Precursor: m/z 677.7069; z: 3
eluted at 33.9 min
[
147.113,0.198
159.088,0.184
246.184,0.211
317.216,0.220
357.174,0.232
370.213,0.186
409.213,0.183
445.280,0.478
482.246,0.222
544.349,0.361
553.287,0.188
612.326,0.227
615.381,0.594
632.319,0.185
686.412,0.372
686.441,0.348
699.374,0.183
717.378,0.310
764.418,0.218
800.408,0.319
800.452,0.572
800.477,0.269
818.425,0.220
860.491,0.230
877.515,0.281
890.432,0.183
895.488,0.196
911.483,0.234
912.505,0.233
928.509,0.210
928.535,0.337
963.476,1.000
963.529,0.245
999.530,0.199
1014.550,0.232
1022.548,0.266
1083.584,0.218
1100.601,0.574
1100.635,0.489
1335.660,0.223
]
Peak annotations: {"147.113": "y1", "246.184": "y2", "317.216": "y3", "357.174": "b4-H2O", "445.280": "y4", "544.349": "y5", "615.381": "y6", "686.412": "y7", "699.374": "b7-H2O", "717.378": "b7", "800.408": "b8-H2O", "800.452": "y8", "818.425": "b8", "911.483": "y9-NH3", "928.509": "y9", "1014.550": "b10-H2O", "1083.584": "y11-NH3", "1100.601": "y11"}
Proposed peptide: TSSVTLQTITAQNAAVQAVK
Match probability: 99%
Chemical formula: C86H151N25O31
Mass error: -0.9 ppm
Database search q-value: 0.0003
Protein match: MICOS complex subunit Mic60 (Immt, Q8CAQ8)
Position in protein: 230-249
Taxon: Mus musculus

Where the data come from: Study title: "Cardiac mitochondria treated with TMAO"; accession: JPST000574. Origin (species): Mus musculus. Experimental condition: run type: fraction series; material: cardiac mitochondria; extract: SDS-PAGE in-gel tryptic digest. For digestion, trypsin was used. These spectra were measured on TripleTOF 5600.